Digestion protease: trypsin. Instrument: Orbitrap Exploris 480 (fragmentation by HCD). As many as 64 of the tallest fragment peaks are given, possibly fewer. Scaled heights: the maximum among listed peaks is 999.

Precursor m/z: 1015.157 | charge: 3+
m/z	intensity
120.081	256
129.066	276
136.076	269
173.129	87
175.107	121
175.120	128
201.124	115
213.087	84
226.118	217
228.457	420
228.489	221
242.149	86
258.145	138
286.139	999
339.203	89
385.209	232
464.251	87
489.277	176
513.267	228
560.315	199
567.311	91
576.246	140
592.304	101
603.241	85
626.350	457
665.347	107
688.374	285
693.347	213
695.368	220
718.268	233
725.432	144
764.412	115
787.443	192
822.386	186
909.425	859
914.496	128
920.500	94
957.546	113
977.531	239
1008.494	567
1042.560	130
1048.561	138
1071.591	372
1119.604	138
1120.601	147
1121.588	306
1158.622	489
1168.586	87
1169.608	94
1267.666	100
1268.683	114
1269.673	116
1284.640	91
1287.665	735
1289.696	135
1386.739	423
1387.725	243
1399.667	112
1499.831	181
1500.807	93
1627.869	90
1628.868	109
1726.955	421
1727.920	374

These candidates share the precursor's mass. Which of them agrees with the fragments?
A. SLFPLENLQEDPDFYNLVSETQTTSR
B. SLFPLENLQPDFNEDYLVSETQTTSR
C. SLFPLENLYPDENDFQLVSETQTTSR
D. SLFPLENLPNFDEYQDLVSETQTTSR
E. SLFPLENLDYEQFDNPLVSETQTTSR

SLFPLENLQPDFNEDYLVSETQTTSR, labeled B. In terms of matched b and y ions, the counts are 11 for A, 13 for B, 10 for C, 10 for D and 10 for E.

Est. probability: 99%
Ion assignments: F immonium at 120.081; Y immonium at 136.076; a2 at 173.129; y1 at 175.120; b2 at 201.124; int. LQP at 339.203; y4 at 464.251; int. PLENL at 567.311; y5 at 592.304; int. PDFNE at 603.241; y6 at 693.347; int. PLENLQ at 695.368; int. PDFNED at 718.268; y7 at 822.386; y8 at 909.425; b8 at 914.496; y9 at 1008.494; b9 at 1042.560; y10 at 1121.588; y11 at 1284.640; y12 at 1399.667